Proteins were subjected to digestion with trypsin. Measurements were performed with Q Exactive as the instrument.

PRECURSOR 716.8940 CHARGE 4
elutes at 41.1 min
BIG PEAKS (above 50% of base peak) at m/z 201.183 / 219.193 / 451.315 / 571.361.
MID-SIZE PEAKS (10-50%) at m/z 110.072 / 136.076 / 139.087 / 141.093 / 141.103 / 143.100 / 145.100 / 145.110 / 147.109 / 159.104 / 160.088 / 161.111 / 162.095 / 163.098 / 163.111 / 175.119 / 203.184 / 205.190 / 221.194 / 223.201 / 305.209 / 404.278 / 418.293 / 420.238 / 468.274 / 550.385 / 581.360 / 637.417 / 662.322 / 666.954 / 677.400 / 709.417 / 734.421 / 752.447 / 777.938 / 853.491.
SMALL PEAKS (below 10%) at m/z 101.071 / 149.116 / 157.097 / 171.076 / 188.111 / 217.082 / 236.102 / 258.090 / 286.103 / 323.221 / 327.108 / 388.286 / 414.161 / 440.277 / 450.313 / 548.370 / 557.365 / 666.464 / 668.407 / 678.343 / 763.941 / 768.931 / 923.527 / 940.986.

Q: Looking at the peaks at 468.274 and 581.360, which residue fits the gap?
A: The spacing comes out at 113.086. That corresponds to leucine or isoleucine (L/I), residue mass 113.084.

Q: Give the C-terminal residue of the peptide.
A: Lysine, written K.

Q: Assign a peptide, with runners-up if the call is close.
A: (+304.21)-YIQK(+304.21)PDNSPC(+57.02)SITDSVK(+304.21)
Confidence in the match: very high

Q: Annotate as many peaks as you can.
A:
m/z 451.32: y1
m/z 550.39: y2
m/z 637.42: y3
m/z 752.45: y4
m/z 853.49: y5
m/z 468.27: b1
m/z 581.36: b2
m/z 709.42: b3
m/z 571.36: b4 2+
m/z 677.40: b6 2+
m/z 734.42: b7 2+
m/z 777.94: b8 2+
m/z 768.93: b8-H2O 2+
m/z 940.99: b11-H2O 2+
m/z 440.28: a1
m/z 414.16: PDNS internal
m/z 101.07: Imm-Q
m/z 136.08: Imm-Y
m/z 305.21: cleaved tag

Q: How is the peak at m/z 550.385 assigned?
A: m/z 550.385 is identified as y2, representing the last 2 residues (VK), charge 1+.